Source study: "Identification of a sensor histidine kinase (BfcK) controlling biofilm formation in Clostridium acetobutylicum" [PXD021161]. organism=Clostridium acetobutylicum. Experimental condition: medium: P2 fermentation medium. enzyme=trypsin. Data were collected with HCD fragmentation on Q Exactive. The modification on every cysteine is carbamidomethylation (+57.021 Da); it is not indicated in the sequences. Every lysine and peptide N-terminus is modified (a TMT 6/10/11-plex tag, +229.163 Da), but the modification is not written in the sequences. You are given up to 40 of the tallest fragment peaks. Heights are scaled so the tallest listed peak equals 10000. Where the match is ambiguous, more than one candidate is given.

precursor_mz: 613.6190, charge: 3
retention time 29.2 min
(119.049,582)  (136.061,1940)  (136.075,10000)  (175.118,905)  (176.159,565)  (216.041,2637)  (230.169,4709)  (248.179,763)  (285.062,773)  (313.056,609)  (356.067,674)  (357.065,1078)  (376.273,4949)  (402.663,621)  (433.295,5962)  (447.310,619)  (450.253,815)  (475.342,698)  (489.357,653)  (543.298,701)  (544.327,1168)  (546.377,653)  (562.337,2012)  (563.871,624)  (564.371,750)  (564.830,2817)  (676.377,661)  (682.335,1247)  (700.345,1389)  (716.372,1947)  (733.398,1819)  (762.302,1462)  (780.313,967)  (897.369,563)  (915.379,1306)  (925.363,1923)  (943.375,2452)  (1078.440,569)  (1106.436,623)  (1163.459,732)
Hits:
1) GYY[Phospho]SYYGNEGK, probability 45%
2) GYYSY[Phospho]YGNEGK, probability 45%
3) GY[Phospho]YSYYGNEGK, probability 5%
The peaks do not settle the modification site.
From protein: non-specific protein-tyrosine kinase (CA_C3040, Q97ER8)
Position in protein: 209-219
Observed mass: 1837.835 Da
Matched peaks, taking the likeliest candidate:
* 136.075 = imm(Y)
* 433.295 = y2
* 376.273 = y1
* 230.169 = intact tag
* 216.041 = imm(Y(ph))
* 943.375 = b5
* 562.337 = y3
* 716.372 = y5-NH3
* 925.363 = b5-H2O
* 733.398 = y5
* 762.302 = b4-H2O
* 915.379 = a5
* 544.327 = y3-H2O
* 780.313 = b4
* 450.253 = b2
* 1163.459 = b7
* 676.377 = y4
* 1106.436 = b6
* 1078.440 = a6